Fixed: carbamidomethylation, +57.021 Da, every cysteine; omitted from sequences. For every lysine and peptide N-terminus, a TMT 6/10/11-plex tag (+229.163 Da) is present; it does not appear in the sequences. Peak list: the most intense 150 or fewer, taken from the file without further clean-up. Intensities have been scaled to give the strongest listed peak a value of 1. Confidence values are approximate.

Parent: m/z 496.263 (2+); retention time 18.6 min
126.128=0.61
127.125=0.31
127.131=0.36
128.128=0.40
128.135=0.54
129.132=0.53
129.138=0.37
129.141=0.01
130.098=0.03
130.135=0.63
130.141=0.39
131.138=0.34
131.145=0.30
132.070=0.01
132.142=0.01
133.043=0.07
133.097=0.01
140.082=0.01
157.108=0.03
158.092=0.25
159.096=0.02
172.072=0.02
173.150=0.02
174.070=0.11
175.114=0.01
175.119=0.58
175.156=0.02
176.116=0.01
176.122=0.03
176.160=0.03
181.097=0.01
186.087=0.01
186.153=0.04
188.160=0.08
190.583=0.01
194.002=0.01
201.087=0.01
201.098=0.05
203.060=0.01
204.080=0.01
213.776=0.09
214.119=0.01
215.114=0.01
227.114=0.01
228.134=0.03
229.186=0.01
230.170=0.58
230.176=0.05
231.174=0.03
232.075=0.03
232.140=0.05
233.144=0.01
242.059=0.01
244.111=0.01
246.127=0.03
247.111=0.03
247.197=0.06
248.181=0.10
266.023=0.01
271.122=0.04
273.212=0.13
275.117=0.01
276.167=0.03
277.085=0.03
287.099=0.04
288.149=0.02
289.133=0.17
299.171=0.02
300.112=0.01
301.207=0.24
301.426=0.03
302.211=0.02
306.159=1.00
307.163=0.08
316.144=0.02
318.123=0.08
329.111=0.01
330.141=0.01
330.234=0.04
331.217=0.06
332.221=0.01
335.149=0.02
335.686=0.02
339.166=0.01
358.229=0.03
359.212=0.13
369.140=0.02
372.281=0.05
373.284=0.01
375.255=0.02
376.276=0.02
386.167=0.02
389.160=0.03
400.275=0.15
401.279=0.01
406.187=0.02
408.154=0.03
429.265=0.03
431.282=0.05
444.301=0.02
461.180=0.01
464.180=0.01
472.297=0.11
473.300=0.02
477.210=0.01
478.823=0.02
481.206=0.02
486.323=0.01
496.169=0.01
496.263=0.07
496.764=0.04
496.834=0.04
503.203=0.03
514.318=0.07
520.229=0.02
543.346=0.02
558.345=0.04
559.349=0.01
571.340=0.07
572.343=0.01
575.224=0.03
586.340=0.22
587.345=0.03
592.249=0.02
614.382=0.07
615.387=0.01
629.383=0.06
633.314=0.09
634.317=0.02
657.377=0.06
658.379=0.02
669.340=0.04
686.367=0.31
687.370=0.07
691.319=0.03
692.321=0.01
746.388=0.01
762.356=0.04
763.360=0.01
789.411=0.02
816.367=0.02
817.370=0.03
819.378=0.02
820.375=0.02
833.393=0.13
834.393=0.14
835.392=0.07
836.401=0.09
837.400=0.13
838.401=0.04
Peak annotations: y(1)+ +R (175.119) | y(2)+ +M (306.159) | y(5)+ +NGD (592.249) | y(6)+ +V (691.319) | b(1)+ +A (301.207) | b(2)+ +V (400.275) | b(3)+ +N (514.318) | b(4)+ +G (571.340) | b(5)+ +D (686.367) | y(1)-H2O+ (157.108) | y(1)-NH3+ (158.092) | y(2)-H2O+ (288.149) | y(2)-NH3+ (289.133) | y(4)-NH3+ (461.180) | y(5)-NH3+ (575.224) | b(5)-NH3+ (669.340) | a(1)+ (273.212) | a(2)+ (372.281) | a(3)+ (486.323) | a(4)+ (543.346) | precursor++ (496.263) | internal NG (172.072) | internal VN (214.119) | internal NGD (287.099) | internal VNGD (386.167) | tag ion (230.170) | reporter ion (126.128) | reporter ion (127.125) | reporter ion (127.131) | reporter ion (128.128) | reporter ion (128.135) | reporter ion (129.132) | reporter ion (129.138) | reporter ion (129.141) | reporter ion (130.135) | reporter ion (130.141) | reporter ion (131.138) | reporter ion (131.145) | reporter ion iso1 (132.142) | y(1)-NH3+ iso1 (159.096) | y(1)+ iso1 (176.122) | tag ion iso1 (231.174) | b(1)+ iso1 (302.211) | y(2)+ iso1 (307.163) | a(2)+ iso1 (373.284) | b(2)+ iso1 (401.279) | precursor++ iso1 (496.764) | b(4)+ iso1 (572.343) | b(5)+ iso1 (687.370) | y(6)+ iso1 (692.321)
Candidate peptides: {"AVNGDMR": 0.99}
Modified residues: only the fixed ones
Elemental formula: C37[13C]4H71N12[15N]O13S
Share of listed intensity explained: 72%
Backbone bonds with an ion: 6 of 6
Residues whose order the peaks leave open: none

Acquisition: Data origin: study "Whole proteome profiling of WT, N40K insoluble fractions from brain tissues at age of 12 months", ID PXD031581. The sample derives from Mus musculus. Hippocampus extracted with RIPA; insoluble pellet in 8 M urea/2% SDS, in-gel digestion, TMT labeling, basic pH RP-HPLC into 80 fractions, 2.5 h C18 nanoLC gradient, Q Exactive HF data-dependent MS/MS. Conditions of this sample: run type: fraction series; material: hippocampus; time: 12 months of age; extract: RIPA-insoluble fraction (8 M urea, 2% SDS); tmt mix: wild type and N40K transgenic; fraction: 28. Proteins were proteolysed with trypsin. Acquired on Q Exactive HF with HCD.